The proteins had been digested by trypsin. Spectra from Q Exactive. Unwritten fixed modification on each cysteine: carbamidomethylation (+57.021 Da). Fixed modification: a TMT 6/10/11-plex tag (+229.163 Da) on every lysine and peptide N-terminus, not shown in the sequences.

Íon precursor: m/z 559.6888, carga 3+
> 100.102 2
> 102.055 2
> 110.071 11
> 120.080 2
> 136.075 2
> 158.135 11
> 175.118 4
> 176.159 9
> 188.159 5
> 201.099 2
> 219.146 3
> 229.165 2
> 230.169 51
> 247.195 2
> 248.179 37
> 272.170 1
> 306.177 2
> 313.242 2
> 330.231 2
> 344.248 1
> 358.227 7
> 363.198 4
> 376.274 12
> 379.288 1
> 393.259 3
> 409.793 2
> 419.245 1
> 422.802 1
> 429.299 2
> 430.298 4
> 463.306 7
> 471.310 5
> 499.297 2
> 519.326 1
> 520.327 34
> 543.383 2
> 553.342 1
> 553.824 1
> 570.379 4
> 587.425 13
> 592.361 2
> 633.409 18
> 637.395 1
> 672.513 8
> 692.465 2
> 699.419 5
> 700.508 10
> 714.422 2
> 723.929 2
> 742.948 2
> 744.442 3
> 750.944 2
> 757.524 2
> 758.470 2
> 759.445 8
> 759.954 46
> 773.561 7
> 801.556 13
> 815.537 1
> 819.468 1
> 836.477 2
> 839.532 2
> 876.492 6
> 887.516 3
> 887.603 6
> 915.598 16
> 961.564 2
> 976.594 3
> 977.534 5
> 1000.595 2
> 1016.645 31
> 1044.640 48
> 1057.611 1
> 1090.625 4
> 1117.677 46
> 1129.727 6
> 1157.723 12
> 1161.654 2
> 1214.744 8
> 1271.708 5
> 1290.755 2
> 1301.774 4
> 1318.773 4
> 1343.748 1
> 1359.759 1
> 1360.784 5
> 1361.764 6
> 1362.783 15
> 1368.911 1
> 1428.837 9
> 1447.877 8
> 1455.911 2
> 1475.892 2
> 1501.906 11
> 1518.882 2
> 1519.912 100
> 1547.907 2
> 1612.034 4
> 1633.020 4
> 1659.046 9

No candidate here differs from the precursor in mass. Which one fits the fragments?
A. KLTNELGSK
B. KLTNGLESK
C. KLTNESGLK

Answer: A

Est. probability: 99%
Ions assigned: intact tag at 230.17, b5 at 1044.64, y3 at 520.33, a5 at 1016.65, y4 at 633.41, b4 at 915.60, b3 at 801.56, b1 at 587.43, y1 at 376.27, b6 at 1157.72, b2 at 700.51, b7 at 1214.74, a2 at 672.51, y2 at 463.31, a3 at 773.56, a4 at 887.60, a6 at 1129.73, y6 at 876.49, y7 at 977.53, y8 at 1090.63, b8 at 1301.77, y5-H2O at 744.44, imm(E) at 102.06